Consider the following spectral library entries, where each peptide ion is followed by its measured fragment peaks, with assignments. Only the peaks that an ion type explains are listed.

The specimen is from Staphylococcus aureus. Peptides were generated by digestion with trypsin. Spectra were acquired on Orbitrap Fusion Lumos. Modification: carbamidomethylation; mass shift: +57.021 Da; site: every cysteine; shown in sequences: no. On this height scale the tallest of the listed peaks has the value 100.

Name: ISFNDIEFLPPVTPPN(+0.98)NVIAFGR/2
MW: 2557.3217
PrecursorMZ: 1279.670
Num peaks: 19
377.147 1 internal FND
390.203 2 internal IEF
450.248 1 y4+
464.179 3 internal SFND
559.254 2 b5-H2O+
577.264 3 b5+
776.443 10 y7+
949.433 1 b8-NH3+
966.458 2 b8+
1068.554 2 y10-NH3+
1085.577 17 y10+
1186.624 4 y11+
1285.690 2 y12+
1382.740 7 y13+
1461.779 5 y14-H2O+
1479.798 100 y14+
1592.877 8 y15+
1739.943 5 y16+
1868.983 2 y17+
Match probability: 0.95

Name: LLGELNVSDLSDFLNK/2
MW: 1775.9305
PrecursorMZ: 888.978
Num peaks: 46
120.081 4 F immonium
129.102 4 y1-H2O+
147.113 3 y1+
171.113 4 internal LG
186.124 2 internal NV-CO
187.071 8 internal GE
199.180 34 a2+
214.118 2 internal NV
227.175 22 b2+
228.134 8 internal LN
243.135 3 internal EL
244.129 4 y2-NH3+
261.156 19 y2+
284.197 14 b3+
300.156 26 internal LGE
316.150 2 internal SDL
327.203 4 internal LNV
350.134 4 internal SDF
374.240 11 y3+
385.245 12 a4+
395.229 3 b4-H2O+
413.240 20 b4+
414.196 2 internal GELN
416.177 2 internal NVSD
463.220 4 internal LSDF
498.328 4 a5+
521.309 23 y4+
526.322 2 b5+
623.342 4 b6-NH3+
636.336 10 y5+
640.365 3 b6+
722.410 2 b7-NH3+
723.368 21 y6+
739.437 3 b7+
836.452 19 y7+
951.479 20 y8+
1020.506 3 y9-H2O+
1021.488 7 y9-NH3+
1038.510 100 y9+
1119.569 3 y10-H2O+
1137.579 37 y10+
1234.599 11 y11-NH3+
1251.621 57 y11+
1364.701 33 y12+
1533.734 4 y14-NH3+
1550.770 36 y14+
Match probability: 0.90

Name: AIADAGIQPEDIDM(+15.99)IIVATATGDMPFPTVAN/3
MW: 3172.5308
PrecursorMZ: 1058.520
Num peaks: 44
133.060 16 y1+
157.133 10 a2+
171.112 12 internal GI
173.091 7 internal AT
181.096 24 internal PT-H2O
185.128 11 b2+
187.071 14 y2-NH3+
199.107 18 internal PT
204.097 33 y2+
217.133 10 internal PF-CO
242.149 8 internal IQ
245.128 14 internal PF
263.069 9 internal DM(+15.99)
274.103 8 internal TGD
280.165 30 internal PTV-H2O
298.175 25 internal PTV
342.128 7 internal PED
369.213 25 internal PTVA
371.194 16 b4+
442.229 12 b5+
455.215 8 internal PEDI
471.254 9 a6+
484.242 16 y5-NH3+
489.238 9 internal IDM(+15.99)I
499.251 44 b6+
501.266 90 y5+
570.241 25 internal PEDID
584.338 16 a7+
594.325 8 b7-H2O+
612.335 65 b7+
712.397 7 a8+
717.277 63 internal PEDIDM(+15.99)
722.378 13 b8-H2O+
740.393 100 b8+
745.386 28 y7+
837.445 6 b9+
876.416 8 y8+
973.435 7 y9-H2O+
1081.527 12 b11+
1194.592 14 b12+
1309.623 25 b13+
1456.667 99 b14+
1569.734 16 b15+
1570.749 18 b15+ 13C
Match probability: 0.98